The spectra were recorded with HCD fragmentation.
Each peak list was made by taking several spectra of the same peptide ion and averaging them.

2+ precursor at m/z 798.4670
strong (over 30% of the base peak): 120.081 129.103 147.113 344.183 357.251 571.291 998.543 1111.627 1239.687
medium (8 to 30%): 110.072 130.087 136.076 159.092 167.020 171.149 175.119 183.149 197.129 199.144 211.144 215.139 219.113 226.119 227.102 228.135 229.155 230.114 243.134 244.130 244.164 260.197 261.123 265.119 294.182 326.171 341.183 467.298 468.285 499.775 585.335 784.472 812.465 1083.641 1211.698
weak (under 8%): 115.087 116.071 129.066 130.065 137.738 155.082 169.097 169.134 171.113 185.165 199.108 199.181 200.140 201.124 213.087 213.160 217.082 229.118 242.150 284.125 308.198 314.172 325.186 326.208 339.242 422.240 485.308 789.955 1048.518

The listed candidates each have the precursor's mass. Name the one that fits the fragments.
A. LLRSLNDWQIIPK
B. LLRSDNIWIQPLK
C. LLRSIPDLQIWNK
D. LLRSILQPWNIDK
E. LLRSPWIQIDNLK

B, namely LLRSDNIWIQPLK.

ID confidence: 99%
Peak identities:
y1-H2O 129.10
y1-NH3 130.09
y1 147.11
imm. W 159.09
a2 199.18
y2 260.20
y3-H2O 339.24
y3 357.25
y4-H2O 467.30
y4-NH3 468.29
y4 485.31
b8 2+ 499.78
b5 585.34
y6 784.47
prec-NH3 2+ 789.96
b7 812.47
b8 998.54
a9 1083.64
b9 1111.63
a10 1211.70
b10 1239.69